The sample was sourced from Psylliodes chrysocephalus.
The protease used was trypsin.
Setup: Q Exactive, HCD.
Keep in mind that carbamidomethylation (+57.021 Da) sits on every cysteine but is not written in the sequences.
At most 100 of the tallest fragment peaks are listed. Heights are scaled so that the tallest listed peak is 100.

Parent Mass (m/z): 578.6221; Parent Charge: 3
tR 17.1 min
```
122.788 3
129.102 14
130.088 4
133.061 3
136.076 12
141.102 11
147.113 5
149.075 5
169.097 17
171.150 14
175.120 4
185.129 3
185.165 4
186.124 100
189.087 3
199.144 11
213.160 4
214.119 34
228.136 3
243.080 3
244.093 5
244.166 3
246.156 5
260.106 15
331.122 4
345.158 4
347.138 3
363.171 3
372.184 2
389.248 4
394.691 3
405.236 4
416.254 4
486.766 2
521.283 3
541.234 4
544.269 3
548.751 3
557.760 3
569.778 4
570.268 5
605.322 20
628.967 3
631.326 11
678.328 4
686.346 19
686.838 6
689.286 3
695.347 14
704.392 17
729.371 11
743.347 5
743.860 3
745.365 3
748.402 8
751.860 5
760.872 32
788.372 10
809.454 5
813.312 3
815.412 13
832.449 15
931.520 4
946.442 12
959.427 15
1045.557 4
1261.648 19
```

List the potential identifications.
NVMQSENVQVSENKK (prob. 99%)

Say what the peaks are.
y1-18	129.102
y1-17	130.088
y1	147.113
a2	186.124
b2	214.119
internal VQ	228.136
internal EN	244.093
internal MQ	260.106
internal SEN	331.122
b3	345.158
internal MQS	347.138
internal ENK	372.184
y3	389.248
y5	605.322
y11^2	631.326
y12-18^2	686.346
y12-17^2	686.838
b6	689.286
y12^2	695.347
y6	704.392
y13-18^2	751.860
y13^2	760.872
y7-17	815.412
y7	832.449
y8	931.520
y9	1045.557
y11	1261.648

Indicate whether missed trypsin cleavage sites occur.
n = 1; after K14.

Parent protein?
Uncharacterized protein (PSYICH_LOCUS9432, A0A9P0CXP6), residues 74 to 88.